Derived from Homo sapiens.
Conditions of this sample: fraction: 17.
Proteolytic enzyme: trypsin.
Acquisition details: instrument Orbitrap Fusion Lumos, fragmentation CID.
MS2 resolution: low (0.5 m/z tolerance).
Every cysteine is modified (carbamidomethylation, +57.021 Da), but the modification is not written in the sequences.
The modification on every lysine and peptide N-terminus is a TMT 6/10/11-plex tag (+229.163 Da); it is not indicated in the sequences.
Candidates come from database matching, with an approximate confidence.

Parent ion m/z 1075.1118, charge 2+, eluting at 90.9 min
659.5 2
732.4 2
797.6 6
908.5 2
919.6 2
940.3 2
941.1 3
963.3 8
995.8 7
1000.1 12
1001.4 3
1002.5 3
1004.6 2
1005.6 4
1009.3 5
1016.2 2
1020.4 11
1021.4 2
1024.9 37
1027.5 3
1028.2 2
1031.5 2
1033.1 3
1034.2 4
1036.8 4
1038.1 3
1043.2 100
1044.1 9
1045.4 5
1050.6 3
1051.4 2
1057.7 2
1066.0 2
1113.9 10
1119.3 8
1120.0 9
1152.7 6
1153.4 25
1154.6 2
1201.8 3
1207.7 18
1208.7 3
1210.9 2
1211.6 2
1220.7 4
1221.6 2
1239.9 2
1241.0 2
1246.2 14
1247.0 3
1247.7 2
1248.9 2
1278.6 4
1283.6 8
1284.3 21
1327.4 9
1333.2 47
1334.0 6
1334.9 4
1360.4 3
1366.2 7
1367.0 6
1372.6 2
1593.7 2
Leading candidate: KSEIEYYAM[+15.9949]LAK, probability 60%
Measured neutral mass: 2148.209 Da
Labelled peaks: b5-18 at 1027.5